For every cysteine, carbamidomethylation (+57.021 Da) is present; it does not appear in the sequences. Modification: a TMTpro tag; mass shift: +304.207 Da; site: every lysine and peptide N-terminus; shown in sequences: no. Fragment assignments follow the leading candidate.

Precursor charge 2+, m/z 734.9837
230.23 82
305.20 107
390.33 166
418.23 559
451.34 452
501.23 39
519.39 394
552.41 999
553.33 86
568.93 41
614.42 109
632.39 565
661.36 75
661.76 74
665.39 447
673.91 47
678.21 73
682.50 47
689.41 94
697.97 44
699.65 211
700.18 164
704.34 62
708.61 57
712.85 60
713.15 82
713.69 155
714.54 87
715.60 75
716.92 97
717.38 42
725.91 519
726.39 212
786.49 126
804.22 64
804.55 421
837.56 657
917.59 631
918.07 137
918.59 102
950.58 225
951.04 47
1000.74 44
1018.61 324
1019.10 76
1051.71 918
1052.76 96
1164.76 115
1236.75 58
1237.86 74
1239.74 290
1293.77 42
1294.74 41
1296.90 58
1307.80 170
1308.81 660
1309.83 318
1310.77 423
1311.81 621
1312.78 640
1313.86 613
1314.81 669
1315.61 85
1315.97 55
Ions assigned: 390.33 a1+ | 418.23 b1+ | 451.34 y1+ | 501.23 b2-H2O+ | 519.39 b2+ | 552.41 y2+ | 553.33 y2+ iso1 | 614.42 b3-H2O+ | 632.39 b3+ | 665.39 y3+ | 725.91 prec-H2O++ | 786.49 b5-H2O+ | 804.55 b5+ | 837.56 y5+ | 917.59 b6+ | 950.58 y6+ | 1000.74 b7-H2O+ | 1018.61 b7+ | 1051.71 y7+ | 1052.76 y7+ iso1
Suggested sequence: LTLTAITK, probability 0.99
Mods: only the fixed ones
Formula: C55[13C]14H123N11[15N]4O18
Explained intensity: 51%
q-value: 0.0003
From protein: Transamidase GatB domain protein (KY5_4329, A0A291QCX2)
Residues: 29-36
Protein's organism: Streptomyces formicae

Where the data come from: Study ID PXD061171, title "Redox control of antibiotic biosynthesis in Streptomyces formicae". Sample from Streptomyces formicae. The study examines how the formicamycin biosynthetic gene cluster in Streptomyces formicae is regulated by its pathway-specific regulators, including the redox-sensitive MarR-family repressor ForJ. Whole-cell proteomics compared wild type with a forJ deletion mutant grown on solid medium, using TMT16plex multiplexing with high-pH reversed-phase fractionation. The sample: material: whole-cell biomass; medium: SFM agar; time: 5 days growth. Cleaved with trypsin. Instrument: Orbitrap Eclipse, CID. Fragment masses are of low resolution, good to about 0.5 m/z.